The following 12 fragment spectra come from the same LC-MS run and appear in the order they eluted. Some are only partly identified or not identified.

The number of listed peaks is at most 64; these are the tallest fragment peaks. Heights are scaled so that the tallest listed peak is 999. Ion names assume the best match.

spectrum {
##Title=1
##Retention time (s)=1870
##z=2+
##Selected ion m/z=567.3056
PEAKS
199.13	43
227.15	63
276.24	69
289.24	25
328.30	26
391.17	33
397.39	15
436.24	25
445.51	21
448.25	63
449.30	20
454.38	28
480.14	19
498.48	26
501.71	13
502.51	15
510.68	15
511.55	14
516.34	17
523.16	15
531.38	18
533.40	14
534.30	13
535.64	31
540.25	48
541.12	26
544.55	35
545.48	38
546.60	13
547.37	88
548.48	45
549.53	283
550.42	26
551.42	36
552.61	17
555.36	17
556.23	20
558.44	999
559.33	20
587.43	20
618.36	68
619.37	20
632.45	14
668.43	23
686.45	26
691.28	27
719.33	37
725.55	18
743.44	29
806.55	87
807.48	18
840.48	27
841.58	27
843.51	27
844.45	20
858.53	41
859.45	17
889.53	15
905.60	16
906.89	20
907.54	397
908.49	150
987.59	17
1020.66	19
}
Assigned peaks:
- 558.44: precursor-H2O++
- 907.54: y9
- 908.49: y9 isotope
- 547.37: y5
- 806.55: y8
- 276.24: y2
- 618.36: y6
- 227.15: b2
- 448.25: y4
- 199.13: a2
- 858.53: b9
- 719.33: y7
- 391.17: y3
- 743.44: b8
- 454.38: y9++
- 840.48: b9-H2O
- 498.48: b5-H2O
- 686.45: b7
- 328.30: b3
- 668.43: b7-H2O
- 449.30: y4 isotope
- 587.43: b6
- 619.37: y6 isotope
- 807.48: y8 isotope
- 859.45: b9 isotope
Plausible peptides:
  ILTSTAVGN[Deamidated]EK	0.99
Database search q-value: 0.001; Protein's organism: Clostridioides difficile

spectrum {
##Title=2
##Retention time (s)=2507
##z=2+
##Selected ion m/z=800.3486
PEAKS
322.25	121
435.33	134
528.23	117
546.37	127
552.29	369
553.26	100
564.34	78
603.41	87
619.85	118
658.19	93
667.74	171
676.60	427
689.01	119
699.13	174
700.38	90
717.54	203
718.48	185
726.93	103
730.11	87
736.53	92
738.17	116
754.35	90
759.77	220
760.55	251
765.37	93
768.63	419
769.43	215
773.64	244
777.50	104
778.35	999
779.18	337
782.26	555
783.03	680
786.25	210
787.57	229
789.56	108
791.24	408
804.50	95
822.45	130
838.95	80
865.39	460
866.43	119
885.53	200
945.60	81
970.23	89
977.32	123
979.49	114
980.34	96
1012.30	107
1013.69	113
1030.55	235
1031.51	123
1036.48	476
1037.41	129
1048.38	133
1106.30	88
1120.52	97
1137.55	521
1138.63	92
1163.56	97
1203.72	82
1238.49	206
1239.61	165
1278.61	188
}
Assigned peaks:
- 778.35: y6
- 1137.55: y10
- 1036.48: y9
- 865.39: y7
- 676.60: y12++
- 791.24: precursor-H2O++
- 552.29: y4
- 779.18: y6 isotope
- 1030.55: b10-H2O
- 1238.49: y11
- 1278.61: b12
- 1239.61: y11 isotope
- 435.33: a4
- 822.45: b8
- 1037.41: y9 isotope
- 546.37: b5-H2O
- 322.25: y2
- 866.43: y7 isotope
- 619.85: y11++
- 979.49: y8
- 726.93: y13++
- 553.26: y4 isotope
- 1163.56: b11
- 1120.52: y10-NH3
- 804.50: b8-H2O
- 1138.63: y10 isotope
- 603.41: b6-H2O
- 564.34: b5
Plausible peptides:
  FTLTTGNSPEN[Deamidated]DM[Oxidation]R	0.98
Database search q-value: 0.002; Protein's organism: Clostridioides difficile

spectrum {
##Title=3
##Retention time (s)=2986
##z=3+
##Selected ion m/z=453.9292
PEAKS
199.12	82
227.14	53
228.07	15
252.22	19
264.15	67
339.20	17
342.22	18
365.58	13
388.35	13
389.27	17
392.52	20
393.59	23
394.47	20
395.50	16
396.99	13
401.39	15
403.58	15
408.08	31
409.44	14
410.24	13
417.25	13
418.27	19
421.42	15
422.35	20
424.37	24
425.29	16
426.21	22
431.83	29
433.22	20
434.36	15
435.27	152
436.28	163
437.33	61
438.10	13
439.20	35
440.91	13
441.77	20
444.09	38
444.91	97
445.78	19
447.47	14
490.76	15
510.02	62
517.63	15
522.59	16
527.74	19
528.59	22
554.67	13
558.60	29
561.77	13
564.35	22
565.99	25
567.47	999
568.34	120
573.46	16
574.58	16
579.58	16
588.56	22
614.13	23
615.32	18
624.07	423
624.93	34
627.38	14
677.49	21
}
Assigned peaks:
- 567.47: y10++
- 624.07: y11++
- 199.12: a2
- 510.02: y9++
- 227.14: b2
- 677.49: y6
Plausible peptides:
  ILDLVEN[Deamidated]SSIKK	0.85
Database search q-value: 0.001

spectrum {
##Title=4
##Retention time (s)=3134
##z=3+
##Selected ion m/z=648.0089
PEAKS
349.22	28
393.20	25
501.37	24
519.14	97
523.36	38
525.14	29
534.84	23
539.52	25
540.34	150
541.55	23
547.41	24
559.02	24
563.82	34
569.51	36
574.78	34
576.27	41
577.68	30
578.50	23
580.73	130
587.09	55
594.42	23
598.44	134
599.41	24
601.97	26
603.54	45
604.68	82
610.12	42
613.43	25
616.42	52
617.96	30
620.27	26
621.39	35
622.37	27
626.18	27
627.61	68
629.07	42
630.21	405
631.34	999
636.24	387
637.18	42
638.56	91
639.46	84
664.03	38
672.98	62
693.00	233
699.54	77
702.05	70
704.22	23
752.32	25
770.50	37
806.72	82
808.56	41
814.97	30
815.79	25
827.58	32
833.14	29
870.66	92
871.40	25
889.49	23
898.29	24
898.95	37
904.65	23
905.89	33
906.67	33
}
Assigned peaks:
- 693.00: y12-H2O++
- 540.34: b5
- 598.44: y5
- 870.66: y15-H2O++
- 806.72: y14-H2O++
- 699.54: y6
- 770.50: b7
- 827.58: y7
- 599.41: y5 isotope
- 501.37: y4
Plausible peptides:
  IAQNLSE[Methyl]TDEQTPLQIK	0.85
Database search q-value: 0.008

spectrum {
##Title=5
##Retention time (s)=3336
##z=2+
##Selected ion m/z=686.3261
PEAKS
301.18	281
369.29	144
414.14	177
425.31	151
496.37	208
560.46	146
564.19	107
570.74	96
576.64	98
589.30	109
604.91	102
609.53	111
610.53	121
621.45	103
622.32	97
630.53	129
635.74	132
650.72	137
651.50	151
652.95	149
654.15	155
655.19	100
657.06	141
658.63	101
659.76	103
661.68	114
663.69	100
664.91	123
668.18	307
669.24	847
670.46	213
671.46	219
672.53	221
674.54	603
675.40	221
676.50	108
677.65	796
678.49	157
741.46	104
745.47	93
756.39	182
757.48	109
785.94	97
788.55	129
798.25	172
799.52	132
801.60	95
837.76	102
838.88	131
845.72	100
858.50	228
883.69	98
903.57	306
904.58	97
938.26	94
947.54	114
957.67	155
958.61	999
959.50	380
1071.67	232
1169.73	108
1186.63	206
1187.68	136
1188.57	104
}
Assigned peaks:
- 958.61: y8
- 677.65: precursor-H2O++
- 959.50: y8 isotope
- 301.18: b3
- 1071.67: y9
- 858.50: b8-H2O
- 496.37: y4
- 1186.63: y10
- 756.39: y6
- 414.14: b4
- 425.31: y3
- 1187.68: y10 isotope
- 947.54: b9
- 609.53: y5
- 757.48: y6 isotope
- 745.47: b7-H2O
Plausible peptides:
  ANDLN[Deamidated]SFLAYDK	0.95
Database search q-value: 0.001

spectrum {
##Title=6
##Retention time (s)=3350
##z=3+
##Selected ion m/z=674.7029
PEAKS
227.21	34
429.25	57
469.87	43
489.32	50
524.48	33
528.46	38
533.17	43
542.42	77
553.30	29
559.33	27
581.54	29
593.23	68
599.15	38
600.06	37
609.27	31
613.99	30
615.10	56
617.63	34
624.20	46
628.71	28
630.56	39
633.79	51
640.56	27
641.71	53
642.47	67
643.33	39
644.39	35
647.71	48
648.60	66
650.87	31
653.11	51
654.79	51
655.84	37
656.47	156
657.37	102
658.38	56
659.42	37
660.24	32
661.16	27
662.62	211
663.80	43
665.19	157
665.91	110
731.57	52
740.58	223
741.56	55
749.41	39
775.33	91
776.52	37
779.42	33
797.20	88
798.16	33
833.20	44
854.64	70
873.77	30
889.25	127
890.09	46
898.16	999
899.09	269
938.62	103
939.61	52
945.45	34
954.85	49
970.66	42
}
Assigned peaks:
- 898.16: y17++
- 740.58: y14++
- 656.47: y7-H2O
- 889.25: y17-H2O++
- 938.62: y9
- 775.33: y8
- 797.20: y15++
- 854.64: y16++
- 429.25: b4
- 939.61: y9 isotope
- 489.32: y5
- 469.87: y9++
- 970.66: b9
- 776.52: y8 isotope
- 227.21: b2
Plausible peptides:
  LLSDIGENKIYTNAALSAK selected as M+1	0.98
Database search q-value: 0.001; Protein's organism: Clostridioides difficile

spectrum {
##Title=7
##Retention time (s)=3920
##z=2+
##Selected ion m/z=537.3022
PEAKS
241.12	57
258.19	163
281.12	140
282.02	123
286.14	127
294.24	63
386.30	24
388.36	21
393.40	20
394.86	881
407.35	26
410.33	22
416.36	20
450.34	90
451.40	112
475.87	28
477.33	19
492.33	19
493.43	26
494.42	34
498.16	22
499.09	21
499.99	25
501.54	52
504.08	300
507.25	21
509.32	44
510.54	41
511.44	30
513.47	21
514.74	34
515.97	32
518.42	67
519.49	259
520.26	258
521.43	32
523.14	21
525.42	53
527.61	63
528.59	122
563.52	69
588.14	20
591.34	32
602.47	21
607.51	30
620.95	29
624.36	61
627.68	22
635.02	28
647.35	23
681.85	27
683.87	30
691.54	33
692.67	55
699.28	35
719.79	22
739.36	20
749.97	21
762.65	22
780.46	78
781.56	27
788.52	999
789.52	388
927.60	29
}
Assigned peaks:
- 788.52: y7
- 394.86: y7++
- 789.52: y7 isotope
- 258.19: a3
- 286.14: b3
- 528.59: precursor-H2O++
- 451.40: y8++
- 450.34: y4
- 780.46: b8
- 294.24: y2
- 624.36: b6
- 691.54: y6
- 927.60: b9
- 781.56: b8 isotope
- 393.40: y3
Plausible peptides:
  N[Deamidated]GLPQIGVFK	0.98
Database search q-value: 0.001

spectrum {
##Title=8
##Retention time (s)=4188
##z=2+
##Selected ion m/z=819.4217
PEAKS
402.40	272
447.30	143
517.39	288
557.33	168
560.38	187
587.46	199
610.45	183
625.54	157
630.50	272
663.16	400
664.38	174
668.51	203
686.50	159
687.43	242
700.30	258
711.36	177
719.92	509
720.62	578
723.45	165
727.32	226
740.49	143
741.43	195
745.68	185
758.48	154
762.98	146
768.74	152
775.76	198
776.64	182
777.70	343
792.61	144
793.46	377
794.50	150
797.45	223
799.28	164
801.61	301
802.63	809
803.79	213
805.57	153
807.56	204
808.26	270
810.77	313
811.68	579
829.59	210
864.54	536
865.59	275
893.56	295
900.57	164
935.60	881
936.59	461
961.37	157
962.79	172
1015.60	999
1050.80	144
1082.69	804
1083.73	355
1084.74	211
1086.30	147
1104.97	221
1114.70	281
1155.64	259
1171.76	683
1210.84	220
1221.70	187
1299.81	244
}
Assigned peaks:
- 802.63: b9
- 810.77: precursor-H2O++
- 893.56: y9
- 727.32: b8-H2O
- 803.79: b9 isotope
- 560.38: y6
- 723.45: y7
- 447.30: y5
- 740.49: y15++
Plausible peptides:
  GTSASELVGLYLGN[Deamidated]GAK	0.25

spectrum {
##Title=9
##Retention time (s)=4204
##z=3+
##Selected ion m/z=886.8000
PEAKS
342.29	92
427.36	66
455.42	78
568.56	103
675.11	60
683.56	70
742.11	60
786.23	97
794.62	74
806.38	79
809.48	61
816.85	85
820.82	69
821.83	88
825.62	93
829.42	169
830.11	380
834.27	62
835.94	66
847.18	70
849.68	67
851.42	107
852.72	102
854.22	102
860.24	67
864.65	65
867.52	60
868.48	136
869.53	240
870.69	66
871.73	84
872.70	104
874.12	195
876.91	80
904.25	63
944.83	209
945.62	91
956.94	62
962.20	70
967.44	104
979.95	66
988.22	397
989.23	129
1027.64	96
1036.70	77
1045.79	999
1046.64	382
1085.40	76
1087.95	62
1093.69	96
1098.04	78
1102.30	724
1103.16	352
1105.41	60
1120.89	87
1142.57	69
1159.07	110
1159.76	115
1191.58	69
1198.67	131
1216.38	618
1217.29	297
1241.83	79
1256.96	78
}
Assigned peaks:
- 1045.79: y20++
- 1102.30: y21++
- 1216.38: y23++
- 988.22: y19++
- 944.83: y18++
- 829.42: y16++
- 1159.07: y22++
- 568.56: b5
- 342.29: b3
- 455.42: b4
- 834.27: y8
Plausible peptides:
  IIDIIDSTEPGLDIQISSKENAASK selected as M+1	0.50
  IIDIIDSTEPGLDIQ[Deamidated]ISSKENAASK	0.20
  IIDIIDSTEPGLDIQISSKEN[Deamidated]AASK	0.15

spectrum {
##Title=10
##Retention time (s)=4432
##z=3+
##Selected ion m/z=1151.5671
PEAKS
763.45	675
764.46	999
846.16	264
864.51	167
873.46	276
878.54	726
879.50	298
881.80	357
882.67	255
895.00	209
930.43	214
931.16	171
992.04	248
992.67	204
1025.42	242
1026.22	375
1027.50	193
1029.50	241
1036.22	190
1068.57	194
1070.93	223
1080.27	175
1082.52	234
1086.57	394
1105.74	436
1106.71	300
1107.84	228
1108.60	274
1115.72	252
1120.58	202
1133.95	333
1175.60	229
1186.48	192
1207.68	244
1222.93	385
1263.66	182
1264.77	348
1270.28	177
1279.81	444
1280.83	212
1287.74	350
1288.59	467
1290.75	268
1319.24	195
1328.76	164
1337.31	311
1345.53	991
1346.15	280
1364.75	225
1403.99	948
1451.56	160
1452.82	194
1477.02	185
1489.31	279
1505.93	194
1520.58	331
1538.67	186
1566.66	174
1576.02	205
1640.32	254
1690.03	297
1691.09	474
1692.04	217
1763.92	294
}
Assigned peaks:
- 1345.53: b26++
- 878.54: y8
- 763.45: y7
- 1105.74: y10
- 881.80: y17++
- 1287.74: b25++
- 1106.71: y10 isotope
- 879.50: y8 isotope
- 1690.03: b16
- 1290.75: b12
- 1025.42: y20++
- 1175.60: b11
- 1364.75: y13
- 1576.02: b15
- 1263.66: y12
- 1080.27: y31+++
- 1566.66: y15
Plausible peptides:
  TIYVGIGDEKVDLTANPVDSTGTNLDPSAEGFR selected as M+1	0.75
  TIYVGIGDEKVDLTAN[Deamidated]PVDSTGTNLDPSAEGFR	0.10

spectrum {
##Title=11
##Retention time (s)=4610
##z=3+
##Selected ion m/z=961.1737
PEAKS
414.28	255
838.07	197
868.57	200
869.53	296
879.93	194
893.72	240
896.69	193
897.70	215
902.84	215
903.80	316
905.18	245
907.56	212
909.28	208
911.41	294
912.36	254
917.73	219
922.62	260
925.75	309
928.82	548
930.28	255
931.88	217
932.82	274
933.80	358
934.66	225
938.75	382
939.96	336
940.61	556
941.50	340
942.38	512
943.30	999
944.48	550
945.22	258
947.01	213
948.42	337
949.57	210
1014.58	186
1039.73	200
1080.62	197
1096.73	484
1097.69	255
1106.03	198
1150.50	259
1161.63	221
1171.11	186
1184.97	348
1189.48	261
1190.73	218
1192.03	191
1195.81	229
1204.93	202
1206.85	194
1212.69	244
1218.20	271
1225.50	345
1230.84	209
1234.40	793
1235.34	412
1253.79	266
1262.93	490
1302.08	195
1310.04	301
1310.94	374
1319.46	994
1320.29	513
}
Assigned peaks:
- 1319.46: b25++
- 1234.40: b23++
- 940.61: y9
- 1262.93: b24++
- 1096.73: y11
- 938.75: b8
- 1184.97: b22++
- 941.50: y9 isotope
- 869.53: y8
- 1253.79: b24-H2O++
- 922.62: y9-H2O
- 414.28: y4
- 1097.69: y11 isotope
- 1039.73: y10
- 879.93: y17++
Plausible peptides:
  KVVVFDYSALDTM[Oxidation]DALGVAENLVGLPK selected as M+1	0.90
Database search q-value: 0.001

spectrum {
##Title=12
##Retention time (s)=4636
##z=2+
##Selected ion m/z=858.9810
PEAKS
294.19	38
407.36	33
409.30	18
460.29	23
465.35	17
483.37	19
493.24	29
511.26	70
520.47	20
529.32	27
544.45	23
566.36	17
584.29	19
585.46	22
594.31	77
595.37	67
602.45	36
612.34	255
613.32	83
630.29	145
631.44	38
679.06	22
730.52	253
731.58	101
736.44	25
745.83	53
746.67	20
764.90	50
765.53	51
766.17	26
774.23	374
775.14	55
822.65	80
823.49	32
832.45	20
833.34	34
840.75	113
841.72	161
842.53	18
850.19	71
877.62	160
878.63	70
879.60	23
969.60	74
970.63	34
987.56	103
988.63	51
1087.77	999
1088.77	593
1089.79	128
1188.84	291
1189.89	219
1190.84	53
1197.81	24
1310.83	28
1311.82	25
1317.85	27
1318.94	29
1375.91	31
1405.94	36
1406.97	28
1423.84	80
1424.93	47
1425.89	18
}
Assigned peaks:
- 1087.77: y9
- 1088.77: y9 isotope
- 774.23: y14++
- 1188.84: y10
- 612.34: b7-H2O
- 730.52: y6
- 1189.89: y10 isotope
- 877.62: y7
- 630.29: b7
- 987.56: b10
- 731.58: y6 isotope
- 1423.84: b14
- 969.60: b10-H2O
- 850.19: precursor-H2O++
- 511.26: b6-H2O
- 878.63: y7 isotope
- 988.63: b10 isotope
- 1424.93: b14 isotope
- 631.44: b7 isotope
- 294.19: y2
- 1405.94: b14-H2O
- 602.45: a7
- 407.36: y3
- 1406.97: b14-H2O isotope
- 1310.83: b13
- 1317.85: y11
- 529.32: b6
- 1311.82: b13 isotope
- 1197.81: b12
- 544.45: y9++
- 520.47: y4
Plausible peptides:
  GLGN[Deamidated]GETPIFPILIFK	0.90
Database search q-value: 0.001

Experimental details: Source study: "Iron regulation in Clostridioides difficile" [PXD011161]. The origin of the sample is Clostridioides difficile 050-P50-2011. Conditions of this sample: material: cells (cytoplasmic proteome); genotype: wild type; treatment: low iron; dose: 0.2 µM iron; time: exponential growth phase; medium: Clostridium difficile minimal medium (CDMM). Cleaved with trypsin. Precursors were fragmented using CID; instrument: LTQ Orbitrap Elite. Fragment tolerance: 0.5 m/z.